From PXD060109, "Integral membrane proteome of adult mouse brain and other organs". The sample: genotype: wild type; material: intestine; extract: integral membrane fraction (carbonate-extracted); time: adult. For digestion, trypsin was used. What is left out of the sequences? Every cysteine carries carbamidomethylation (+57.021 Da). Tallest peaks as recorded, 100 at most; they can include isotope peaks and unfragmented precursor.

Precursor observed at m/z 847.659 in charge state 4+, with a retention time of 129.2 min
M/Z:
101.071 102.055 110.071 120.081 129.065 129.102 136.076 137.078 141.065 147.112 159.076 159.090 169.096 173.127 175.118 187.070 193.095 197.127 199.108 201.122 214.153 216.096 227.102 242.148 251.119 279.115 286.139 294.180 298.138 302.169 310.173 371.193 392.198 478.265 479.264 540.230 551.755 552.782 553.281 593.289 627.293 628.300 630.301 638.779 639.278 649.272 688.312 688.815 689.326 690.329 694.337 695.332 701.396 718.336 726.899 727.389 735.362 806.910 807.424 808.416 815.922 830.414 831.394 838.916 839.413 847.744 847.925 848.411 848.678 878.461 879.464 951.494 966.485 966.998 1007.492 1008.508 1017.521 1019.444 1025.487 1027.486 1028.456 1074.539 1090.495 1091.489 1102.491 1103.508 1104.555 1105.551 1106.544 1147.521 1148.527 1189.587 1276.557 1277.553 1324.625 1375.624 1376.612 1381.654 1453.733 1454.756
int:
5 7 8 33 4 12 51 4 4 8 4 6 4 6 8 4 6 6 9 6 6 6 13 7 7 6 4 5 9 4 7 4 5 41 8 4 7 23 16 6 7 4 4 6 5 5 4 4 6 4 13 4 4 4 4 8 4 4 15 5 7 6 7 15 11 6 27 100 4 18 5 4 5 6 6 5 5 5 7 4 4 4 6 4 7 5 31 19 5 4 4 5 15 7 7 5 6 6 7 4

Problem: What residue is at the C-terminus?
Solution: The residue is lysine (K).

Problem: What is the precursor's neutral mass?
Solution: 3386.607 Da, the result of (m/z minus 1.00728) times 4.

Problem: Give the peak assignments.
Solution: internal AG-CO 101.071 | E immonium 102.055 | H immonium 110.071 | F immonium 120.081 | internal AG 129.065 | y1-H2O 129.102 | Y immonium 136.076 | Y immonium 13C 137.078 | internal TG-H2O 141.065 | y1 147.112 | internal TG 159.076 | internal PA 169.096 | internal GE 187.070 | a2 193.095 | internal PE-CO 199.108 | internal NT 216.096 | internal PE 227.102 | internal GEV 286.139 | internal PEA 298.138 | y2 310.173 | internal PSSV 371.193 | y4 478.265 | y10²⁺ 552.782 | y10²⁺ 13C 553.281 | y5 593.289 | internal PEALTD 627.293 | internal PEALTD 13C 628.300 | b13²⁺ 638.779 | b13²⁺ 13C 639.278 | b6 649.272 | b14²⁺ 688.312 | b14²⁺ 13C 688.815 | y6 694.337 | y7 807.424 | y8 878.461 | y8 13C 879.464 | y9 1007.492 | b10 1019.444 | y30³⁺ 1027.486 | b11 1090.495 | b11 13C 1091.489 | y10 1104.555 | y10 13C 1105.551 | b12 1147.521 | b12 13C 1148.527 | b13 1276.557 | b13 13C 1277.553 | y12 1324.625 | b14 1375.624 | y13 1381.654

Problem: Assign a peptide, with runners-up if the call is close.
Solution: GYSFGHPSSVAGEVVFNTGLGGYPEALTDPAYK, 99%